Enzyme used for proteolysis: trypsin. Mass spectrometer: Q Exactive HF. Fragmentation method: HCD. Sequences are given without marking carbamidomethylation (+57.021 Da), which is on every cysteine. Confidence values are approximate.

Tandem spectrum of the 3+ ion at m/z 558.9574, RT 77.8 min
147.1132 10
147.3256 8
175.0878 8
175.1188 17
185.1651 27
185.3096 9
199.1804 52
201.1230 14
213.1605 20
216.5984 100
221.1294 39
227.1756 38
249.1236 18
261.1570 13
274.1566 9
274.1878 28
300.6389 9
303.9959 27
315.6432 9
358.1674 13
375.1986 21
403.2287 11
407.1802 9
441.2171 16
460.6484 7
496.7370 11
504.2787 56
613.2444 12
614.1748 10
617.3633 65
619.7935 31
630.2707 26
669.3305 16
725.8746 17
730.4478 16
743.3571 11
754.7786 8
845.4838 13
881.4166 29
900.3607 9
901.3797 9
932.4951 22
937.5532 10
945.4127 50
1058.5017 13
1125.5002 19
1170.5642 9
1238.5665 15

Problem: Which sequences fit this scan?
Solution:
1) KEEDQLSDILTEVR [very strong]

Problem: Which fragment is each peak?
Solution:
175.1188 y1
274.1878 y2
403.2287 y3
504.2787 y4
617.3633 y5
730.4478 y6
845.4838 y7
932.4951 y8
630.2707 b5
315.6432 b5++
743.3571 b6
945.4127 b8
1058.5017 b9
613.2444 b5-NH3
407.1802 b7-NH3++

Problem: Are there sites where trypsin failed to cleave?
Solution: 1, after K1.